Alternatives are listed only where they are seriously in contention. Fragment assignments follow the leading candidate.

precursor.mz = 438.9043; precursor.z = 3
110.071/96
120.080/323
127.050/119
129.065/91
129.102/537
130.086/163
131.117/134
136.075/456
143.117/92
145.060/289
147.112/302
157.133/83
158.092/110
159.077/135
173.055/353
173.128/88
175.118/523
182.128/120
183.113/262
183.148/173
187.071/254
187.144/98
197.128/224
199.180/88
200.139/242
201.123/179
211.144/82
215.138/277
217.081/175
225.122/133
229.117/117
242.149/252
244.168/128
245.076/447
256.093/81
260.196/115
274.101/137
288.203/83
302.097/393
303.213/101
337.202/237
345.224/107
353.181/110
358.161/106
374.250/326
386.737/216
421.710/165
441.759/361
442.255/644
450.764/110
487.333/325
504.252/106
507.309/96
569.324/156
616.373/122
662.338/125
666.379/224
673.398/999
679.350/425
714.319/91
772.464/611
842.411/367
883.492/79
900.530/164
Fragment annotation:
a2 145.060
y1-NH3 158.092
int. GE-CO 159.077
b2 173.055
y1 175.118
int. GE 187.071
int. AK 200.139
int. IQ 242.149
y4(2+) 244.168
a3 274.101
b3 302.097
y2 303.213
y6(2+) 337.202
y3 374.250
y7(2+) 386.737
y8-H2O(2+) 441.759
y8-NH3(2+) 442.255
y8(2+) 450.764
y4 487.333
y9(2+) 507.309
y5 616.373
y6 673.398
y7 772.464
y8-NH3 883.492
y8 900.530
Suggested sequence: N[+0.9840]GEIQVGEIAKR (95%)
PTMs: deamidation on N1 | Calculated mass: 1313.6939 Da | Mass error: -2.2 ppm | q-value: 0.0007

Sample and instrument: Proteolytic enzyme: trypsin. Peptides were fragmented with HCD and the spectra were recorded on Orbitrap Exploris 480.